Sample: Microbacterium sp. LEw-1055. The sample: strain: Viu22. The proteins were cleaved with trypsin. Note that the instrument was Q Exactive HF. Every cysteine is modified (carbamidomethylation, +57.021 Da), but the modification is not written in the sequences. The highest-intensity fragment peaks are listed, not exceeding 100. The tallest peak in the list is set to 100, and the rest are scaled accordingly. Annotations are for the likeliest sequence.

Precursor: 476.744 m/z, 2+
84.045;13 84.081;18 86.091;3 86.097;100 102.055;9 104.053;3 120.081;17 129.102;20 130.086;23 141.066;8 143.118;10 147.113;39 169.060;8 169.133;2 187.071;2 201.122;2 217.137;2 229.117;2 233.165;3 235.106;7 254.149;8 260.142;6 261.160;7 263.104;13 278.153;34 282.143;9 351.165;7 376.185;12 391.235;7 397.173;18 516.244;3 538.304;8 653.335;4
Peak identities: 84.045 is immonium E-18 | 84.081 is immonium K-17 | 86.097 is immonium L/I | 102.055 is a1 | 104.053 is immonium M | 120.081 is immonium F | 129.102 is y1-18 | 130.086 is y1-17 | 147.113 is y1 | 169.060 is b2-18 | 187.071 is b2 | 201.122 is int(LD-28) | 229.117 is int(LD) | 233.165 is int(FL-28) | 235.106 is int(DF-28) | 260.142 is y2-18 | 261.160 is int(FL) | 263.104 is int(DF) | 278.153 is y2 | 282.143 is b3-18 | 376.185 is int(LDF) | 391.235 is y3 | 397.173 is b4-18 | 538.304 is y4 | 653.335 is y5
Assignment: EGLDFLMK
Conf.: 0.99
Not ruled out: none
Molecular formula: C43H69N9O13S
Monoisotopic mass: 951.4736 Da
Cleavages seen: 6 of 7
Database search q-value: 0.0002
Precursor neutral mass: 951.473 Da
Order not fixed by the main ion series: E1-G2